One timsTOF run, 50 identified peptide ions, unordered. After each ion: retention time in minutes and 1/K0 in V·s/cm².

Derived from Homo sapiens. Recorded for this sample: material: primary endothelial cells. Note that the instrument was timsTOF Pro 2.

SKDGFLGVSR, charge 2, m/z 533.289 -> 1/K0 0.875, RT 16.7 min
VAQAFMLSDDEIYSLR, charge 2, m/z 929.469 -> 1/K0 1.122, RT 51.6 min
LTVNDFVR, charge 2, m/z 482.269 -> 1/K0 0.822, RT 31.4 min
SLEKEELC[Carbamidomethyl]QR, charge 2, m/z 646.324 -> 1/K0 0.937, RT 9.7 min
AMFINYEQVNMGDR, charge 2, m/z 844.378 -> 1/K0 1.060, RT 38.7 min
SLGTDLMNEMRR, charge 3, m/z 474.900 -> 1/K0 0.779, RT 34.1 min
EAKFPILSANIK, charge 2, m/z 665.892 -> 1/K0 0.957, RT 36.3 min
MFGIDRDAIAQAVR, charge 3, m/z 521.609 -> 1/K0 0.798, RT 38.7 min
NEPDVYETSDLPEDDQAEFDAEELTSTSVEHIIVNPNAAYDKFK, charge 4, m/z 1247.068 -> 1/K0 1.113, RT 56.8 min
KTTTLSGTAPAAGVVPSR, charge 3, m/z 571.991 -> 1/K0 0.901, RT 18.9 min
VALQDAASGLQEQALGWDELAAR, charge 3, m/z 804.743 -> 1/K0 1.014, RT 54.7 min
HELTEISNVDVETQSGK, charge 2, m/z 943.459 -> 1/K0 1.121, RT 21.8 min
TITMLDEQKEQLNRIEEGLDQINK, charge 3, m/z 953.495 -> 1/K0 1.047, RT 50.3 min
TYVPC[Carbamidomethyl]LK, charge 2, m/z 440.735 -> 1/K0 0.783, RT 20.8 min
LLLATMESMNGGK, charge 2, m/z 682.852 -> 1/K0 0.944, RT 37.5 min
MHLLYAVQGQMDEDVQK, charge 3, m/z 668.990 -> 1/K0 0.891, RT 34.2 min
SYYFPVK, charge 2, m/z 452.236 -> 1/K0 0.828, RT 27.2 min
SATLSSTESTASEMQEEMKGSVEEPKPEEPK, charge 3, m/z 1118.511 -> 1/K0 1.171, RT 31.1 min
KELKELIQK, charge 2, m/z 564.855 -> 1/K0 0.881, RT 12.0 min
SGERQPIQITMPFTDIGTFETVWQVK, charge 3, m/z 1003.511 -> 1/K0 1.030, RT 61.3 min
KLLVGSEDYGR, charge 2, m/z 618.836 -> 1/K0 0.959, RT 16.0 min
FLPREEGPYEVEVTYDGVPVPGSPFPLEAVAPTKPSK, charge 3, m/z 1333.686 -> 1/K0 1.190, RT 55.5 min
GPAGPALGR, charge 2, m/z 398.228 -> 1/K0 0.738, RT 10.6 min
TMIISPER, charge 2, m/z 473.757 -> 1/K0 0.791, RT 19.8 min
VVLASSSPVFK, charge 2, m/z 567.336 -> 1/K0 0.897, RT 29.2 min
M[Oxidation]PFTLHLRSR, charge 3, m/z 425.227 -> 1/K0 0.760, RT 19.8 min
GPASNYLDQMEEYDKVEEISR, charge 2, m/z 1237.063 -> 1/K0 1.244, RT 41.8 min
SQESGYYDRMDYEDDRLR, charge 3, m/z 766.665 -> 1/K0 0.915, RT 19.7 min
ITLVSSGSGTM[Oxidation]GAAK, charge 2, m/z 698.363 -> 1/K0 0.970, RT 16.2 min
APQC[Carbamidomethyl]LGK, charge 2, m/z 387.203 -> 1/K0 0.742, RT 6.9 min
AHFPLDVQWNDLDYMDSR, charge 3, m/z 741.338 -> 1/K0 0.892, RT 53.5 min
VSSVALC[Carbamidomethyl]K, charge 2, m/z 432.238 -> 1/K0 0.763, RT 11.6 min
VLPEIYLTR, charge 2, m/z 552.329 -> 1/K0 0.893, RT 38.8 min
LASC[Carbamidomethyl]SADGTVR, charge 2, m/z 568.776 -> 1/K0 0.864, RT 8.3 min
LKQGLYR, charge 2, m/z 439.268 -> 1/K0 0.812, RT 8.6 min
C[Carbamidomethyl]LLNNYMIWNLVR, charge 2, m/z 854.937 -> 1/K0 1.081, RT 60.9 min
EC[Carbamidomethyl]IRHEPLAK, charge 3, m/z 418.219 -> 1/K0 0.707, RT 7.6 min
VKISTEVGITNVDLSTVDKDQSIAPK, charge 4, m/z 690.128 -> 1/K0 0.933, RT 39.4 min
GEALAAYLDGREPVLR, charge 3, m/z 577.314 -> 1/K0 0.830, RT 40.2 min
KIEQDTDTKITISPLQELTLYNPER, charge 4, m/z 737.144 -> 1/K0 0.956, RT 51.7 min
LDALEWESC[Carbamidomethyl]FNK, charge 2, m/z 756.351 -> 1/K0 1.003, RT 43.9 min
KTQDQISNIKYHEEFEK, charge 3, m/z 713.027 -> 1/K0 0.921, RT 15.4 min
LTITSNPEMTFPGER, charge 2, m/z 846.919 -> 1/K0 1.025, RT 38.7 min
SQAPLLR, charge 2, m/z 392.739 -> 1/K0 0.755, RT 14.8 min
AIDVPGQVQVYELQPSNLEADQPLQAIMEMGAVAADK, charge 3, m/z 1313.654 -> 1/K0 1.210, RT 62.6 min
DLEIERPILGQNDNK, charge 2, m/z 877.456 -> 1/K0 1.086, RT 31.3 min
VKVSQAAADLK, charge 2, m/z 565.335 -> 1/K0 0.898, RT 12.2 min
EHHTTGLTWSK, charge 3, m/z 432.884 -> 1/K0 0.744, RT 11.2 min
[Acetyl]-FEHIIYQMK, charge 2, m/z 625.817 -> 1/K0 0.890, RT 33.8 min
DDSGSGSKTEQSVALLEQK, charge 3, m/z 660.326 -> 1/K0 0.931, RT 21.5 min